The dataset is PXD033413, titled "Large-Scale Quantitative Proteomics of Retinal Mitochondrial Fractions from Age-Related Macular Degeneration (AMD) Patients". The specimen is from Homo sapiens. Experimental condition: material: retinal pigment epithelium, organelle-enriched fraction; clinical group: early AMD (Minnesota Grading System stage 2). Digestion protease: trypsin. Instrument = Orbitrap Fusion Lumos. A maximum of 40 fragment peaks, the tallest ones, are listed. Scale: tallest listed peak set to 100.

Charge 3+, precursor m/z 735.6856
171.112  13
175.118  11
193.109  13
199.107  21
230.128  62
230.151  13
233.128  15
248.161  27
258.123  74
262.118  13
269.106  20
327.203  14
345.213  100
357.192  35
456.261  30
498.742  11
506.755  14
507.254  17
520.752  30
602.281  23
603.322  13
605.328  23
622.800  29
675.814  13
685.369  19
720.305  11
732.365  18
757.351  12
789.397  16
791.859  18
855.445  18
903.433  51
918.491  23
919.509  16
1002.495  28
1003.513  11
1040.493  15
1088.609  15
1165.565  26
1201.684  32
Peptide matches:
#1 QFVVFE(-18.01)GNHYFYSPYPTK (confidence 0.60)
Measured neutral mass: 2204.035 Da
Annotated peaks:
ion	m/z
int(PT-CO)	171.112
int(PT)	199.107
y2-H2O	230.151
y2	248.161
b2-H2O	258.123
y3-H2O	327.203
y3	345.213
b3-H2O	357.192
b4-H2O	456.261
b9(2+)	520.752
b10(2+)	602.281
b5-H2O	603.322
y5	605.328
b11(2+)	675.814
b6	732.365
b12(2+)	757.351
b7	789.397
b13-H2O(2+)	791.859
b8	903.433
y8	1002.495
b9	1040.493
y9	1165.565